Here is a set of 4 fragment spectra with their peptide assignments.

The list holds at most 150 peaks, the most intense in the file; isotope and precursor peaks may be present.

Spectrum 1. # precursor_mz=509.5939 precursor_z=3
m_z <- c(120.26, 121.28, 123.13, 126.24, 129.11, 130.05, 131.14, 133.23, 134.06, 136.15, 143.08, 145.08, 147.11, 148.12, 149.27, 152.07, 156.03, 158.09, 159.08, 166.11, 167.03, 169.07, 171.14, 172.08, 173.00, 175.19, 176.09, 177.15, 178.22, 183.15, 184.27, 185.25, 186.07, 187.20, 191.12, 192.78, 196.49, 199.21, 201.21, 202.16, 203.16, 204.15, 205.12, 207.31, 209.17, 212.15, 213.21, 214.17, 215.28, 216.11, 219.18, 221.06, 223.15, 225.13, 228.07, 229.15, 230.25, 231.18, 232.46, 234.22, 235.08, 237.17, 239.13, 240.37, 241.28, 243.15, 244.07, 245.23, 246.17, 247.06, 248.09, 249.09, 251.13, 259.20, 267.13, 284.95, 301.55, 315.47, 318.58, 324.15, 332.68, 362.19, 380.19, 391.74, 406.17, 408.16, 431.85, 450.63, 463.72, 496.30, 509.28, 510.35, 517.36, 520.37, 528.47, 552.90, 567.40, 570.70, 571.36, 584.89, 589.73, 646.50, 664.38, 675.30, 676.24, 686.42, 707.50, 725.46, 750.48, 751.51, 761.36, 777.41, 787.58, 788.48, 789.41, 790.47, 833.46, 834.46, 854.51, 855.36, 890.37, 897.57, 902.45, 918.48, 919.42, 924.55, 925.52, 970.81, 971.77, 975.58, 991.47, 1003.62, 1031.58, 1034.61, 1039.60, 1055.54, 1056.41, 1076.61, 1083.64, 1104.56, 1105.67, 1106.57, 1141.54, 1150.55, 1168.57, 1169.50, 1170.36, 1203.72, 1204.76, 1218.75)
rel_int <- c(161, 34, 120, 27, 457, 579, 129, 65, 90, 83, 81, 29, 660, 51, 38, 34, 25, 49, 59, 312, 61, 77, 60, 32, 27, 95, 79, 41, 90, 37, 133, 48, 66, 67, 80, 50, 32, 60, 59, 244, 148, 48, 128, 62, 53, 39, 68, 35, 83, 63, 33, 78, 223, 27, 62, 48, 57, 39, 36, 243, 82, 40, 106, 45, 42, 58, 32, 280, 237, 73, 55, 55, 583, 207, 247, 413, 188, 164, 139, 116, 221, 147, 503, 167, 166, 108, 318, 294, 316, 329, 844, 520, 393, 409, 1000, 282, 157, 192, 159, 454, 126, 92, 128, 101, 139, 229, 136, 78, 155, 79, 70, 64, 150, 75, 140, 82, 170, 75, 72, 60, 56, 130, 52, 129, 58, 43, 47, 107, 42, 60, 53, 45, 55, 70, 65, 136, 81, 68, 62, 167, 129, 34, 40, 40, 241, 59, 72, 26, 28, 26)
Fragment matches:
mz,ion
129.11,y1-H2O
130.05,y1-NH3
147.11,y1
223.15,a2
246.17,y2
251.13,b2
362.19,b3-H2O
380.19,b3
520.37,b8(2+)
584.89,b9(2+)
707.50,y11(2+)
750.48,y6
751.51,y6 isotope
777.41,b6
897.57,y7
924.55,b7
1039.60,b8
1168.57,b9
1169.50,b9 isotope
ID: IHELHFM[Oxidation]DELVK
Probability: 99%
Order taken from the database: L4-H5

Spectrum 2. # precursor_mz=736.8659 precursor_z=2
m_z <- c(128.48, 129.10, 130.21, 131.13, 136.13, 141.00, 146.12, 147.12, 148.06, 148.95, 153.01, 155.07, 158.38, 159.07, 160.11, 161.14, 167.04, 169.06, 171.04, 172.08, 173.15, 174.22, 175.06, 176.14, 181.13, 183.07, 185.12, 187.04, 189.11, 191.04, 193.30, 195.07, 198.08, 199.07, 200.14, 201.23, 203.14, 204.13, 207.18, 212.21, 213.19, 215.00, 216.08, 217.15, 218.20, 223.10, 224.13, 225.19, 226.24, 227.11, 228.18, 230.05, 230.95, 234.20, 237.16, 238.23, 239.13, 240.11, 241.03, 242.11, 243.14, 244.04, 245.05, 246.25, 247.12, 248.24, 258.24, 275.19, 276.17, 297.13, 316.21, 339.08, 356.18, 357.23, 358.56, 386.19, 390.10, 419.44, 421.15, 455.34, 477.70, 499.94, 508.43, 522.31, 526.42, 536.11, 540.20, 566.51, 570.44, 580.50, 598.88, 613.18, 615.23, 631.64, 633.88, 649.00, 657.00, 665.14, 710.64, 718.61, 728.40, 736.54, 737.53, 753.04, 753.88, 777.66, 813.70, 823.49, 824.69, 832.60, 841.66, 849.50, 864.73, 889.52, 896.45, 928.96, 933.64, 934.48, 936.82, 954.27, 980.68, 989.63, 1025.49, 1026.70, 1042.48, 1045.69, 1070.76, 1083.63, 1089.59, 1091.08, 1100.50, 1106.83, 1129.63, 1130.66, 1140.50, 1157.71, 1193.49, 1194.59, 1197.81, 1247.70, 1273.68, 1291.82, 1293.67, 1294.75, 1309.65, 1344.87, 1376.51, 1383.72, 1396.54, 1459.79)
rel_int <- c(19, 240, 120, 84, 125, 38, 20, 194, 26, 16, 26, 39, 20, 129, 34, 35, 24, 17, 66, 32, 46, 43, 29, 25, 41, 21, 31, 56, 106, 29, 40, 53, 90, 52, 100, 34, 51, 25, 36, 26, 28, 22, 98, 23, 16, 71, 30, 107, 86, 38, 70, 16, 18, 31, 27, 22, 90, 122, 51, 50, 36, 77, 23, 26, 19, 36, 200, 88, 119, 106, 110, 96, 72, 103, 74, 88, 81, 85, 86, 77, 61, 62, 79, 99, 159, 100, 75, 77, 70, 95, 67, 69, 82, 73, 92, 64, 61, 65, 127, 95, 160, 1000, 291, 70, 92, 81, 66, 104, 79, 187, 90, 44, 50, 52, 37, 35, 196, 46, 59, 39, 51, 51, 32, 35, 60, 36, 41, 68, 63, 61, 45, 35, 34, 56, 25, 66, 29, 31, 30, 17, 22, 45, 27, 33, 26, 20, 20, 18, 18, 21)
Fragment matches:
mz,ion
147.12,y1
185.12,b2-H2O
203.14,b2
276.17,y2
316.21,b3
522.31,b5-H2O
536.11,y9(2+)
540.20,b5
823.49,b8-H2O
832.60,y7
933.64,y8
934.48,y8 isotope
1083.63,b10
1157.71,y10
1309.65,b12-NH3
ID: SDLSHTSLLENEK
Probability: 99%
Order taken from the database: S1-D2, S7-E10

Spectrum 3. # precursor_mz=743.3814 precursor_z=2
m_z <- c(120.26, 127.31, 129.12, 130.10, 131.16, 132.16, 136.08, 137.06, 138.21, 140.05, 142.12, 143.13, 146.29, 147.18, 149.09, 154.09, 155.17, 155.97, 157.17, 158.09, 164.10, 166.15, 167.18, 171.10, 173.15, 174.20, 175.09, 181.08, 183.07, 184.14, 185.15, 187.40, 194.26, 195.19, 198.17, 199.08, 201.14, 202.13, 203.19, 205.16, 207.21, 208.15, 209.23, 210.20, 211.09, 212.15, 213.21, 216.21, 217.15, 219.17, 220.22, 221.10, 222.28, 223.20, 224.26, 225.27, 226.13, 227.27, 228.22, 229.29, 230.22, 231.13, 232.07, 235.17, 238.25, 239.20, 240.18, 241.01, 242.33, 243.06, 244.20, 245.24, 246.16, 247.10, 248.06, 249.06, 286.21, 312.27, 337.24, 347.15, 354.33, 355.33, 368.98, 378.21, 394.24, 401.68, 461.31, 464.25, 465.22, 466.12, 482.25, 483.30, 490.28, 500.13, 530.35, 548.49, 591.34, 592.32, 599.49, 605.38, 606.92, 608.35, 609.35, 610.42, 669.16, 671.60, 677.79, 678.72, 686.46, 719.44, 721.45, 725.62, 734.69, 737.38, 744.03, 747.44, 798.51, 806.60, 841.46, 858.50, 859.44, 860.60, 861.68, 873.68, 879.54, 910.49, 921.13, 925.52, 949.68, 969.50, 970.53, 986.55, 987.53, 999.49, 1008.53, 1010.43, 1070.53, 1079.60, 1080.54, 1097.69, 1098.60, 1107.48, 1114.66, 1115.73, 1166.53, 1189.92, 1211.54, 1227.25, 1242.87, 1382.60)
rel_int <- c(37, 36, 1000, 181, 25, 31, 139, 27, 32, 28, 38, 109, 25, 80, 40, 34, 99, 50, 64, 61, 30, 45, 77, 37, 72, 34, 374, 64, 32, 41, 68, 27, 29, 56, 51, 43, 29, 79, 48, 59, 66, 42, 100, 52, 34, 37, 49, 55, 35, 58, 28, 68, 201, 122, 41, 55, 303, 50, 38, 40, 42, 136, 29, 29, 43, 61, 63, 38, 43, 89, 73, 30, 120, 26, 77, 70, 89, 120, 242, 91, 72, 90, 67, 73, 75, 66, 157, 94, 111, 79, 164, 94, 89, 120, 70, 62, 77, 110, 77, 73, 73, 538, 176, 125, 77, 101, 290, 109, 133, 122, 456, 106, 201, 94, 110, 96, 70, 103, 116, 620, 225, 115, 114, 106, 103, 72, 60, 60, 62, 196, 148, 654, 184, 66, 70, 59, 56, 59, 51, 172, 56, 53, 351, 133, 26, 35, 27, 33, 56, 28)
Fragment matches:
mz,ion
157.17,y1-H2O
175.09,y1
216.21,a2
226.13,b2-H2O
246.16,y2
347.15,y3
355.33,b3-NH3
461.31,y4
482.25,b4-H2O
591.34,y5-NH3
608.35,y5
609.35,y5 isotope
721.45,y6
734.69,precursor-H2O(2+)
737.38,a6
747.44,b6-H2O
841.46,y7-NH3
858.50,y7
859.44,y7 isotope
969.50,y8-NH3
970.53,y8-NH3 isotope
986.55,y8
987.53,y8 isotope
1008.53,b8-NH3
1114.66,y9
1115.73,y9 isotope
ID: ENKQQHIFNTAR
Probability: 99%
Order taken from the database: E1-K3

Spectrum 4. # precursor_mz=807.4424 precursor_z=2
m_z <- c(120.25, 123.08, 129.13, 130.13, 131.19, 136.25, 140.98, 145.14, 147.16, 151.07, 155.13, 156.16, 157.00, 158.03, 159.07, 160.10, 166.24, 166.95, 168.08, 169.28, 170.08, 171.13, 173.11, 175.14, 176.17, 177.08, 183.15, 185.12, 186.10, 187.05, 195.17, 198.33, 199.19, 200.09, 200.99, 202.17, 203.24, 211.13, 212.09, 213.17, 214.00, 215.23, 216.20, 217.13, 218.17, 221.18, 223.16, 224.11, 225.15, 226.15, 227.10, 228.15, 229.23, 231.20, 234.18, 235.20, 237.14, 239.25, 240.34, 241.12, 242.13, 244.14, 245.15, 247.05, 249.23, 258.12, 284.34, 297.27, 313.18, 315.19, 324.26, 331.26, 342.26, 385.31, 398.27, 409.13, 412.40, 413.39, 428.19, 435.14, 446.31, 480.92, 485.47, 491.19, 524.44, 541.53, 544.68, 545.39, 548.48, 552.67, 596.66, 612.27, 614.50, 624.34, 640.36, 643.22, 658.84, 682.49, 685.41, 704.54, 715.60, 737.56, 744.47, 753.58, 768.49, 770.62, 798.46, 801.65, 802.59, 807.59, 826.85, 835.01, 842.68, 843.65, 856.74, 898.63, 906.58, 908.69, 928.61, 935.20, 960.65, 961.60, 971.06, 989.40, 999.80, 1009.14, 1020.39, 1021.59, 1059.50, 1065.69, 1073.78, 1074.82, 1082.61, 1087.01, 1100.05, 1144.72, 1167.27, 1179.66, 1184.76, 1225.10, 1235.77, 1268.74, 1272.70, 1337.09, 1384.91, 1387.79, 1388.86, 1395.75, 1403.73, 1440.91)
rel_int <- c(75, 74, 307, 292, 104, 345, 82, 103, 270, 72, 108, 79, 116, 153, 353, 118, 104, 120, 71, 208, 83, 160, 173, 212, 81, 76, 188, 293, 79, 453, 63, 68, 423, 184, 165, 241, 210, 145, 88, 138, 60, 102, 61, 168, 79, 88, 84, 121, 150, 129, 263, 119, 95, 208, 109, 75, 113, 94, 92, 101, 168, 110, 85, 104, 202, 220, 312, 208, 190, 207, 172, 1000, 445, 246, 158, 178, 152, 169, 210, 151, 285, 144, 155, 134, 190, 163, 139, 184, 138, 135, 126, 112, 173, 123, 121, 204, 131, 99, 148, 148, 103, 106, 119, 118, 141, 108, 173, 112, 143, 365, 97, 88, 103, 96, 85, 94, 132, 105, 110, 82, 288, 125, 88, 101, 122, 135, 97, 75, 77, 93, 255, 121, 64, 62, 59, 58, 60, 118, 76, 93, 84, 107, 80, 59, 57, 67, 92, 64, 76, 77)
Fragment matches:
mz,ion
129.13,y1-H2O
147.16,y1
199.19,a2
217.13,y2-NH3
227.10,b2
234.18,y2
324.26,b3-H2O
331.26,y3
342.26,b3
385.31,a4
413.39,b4
446.31,y4
480.92,y10(2+)
545.39,y5
715.60,y7
798.46,precursor-H2O(2+)
960.65,y10
961.60,y10 isotope
1073.78,y11
1074.82,y11 isotope
1184.76,y12-NH3
1272.70,y13
1387.79,y14
ID: LLDAQLSTGGIVDPSK
Probability: 99%
Order taken from the database: S7-G9, G10-I11

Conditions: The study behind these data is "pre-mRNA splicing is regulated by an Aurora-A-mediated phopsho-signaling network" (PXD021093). The specimen is from Homo sapiens. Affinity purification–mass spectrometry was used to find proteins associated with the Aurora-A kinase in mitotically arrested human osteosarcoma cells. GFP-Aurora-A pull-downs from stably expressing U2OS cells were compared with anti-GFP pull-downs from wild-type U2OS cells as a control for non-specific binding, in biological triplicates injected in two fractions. The digest was prepared with trypsin. Measurements were performed with Orbitrap Fusion as the instrument. MS2 resolution: low (0.5 m/z tolerance).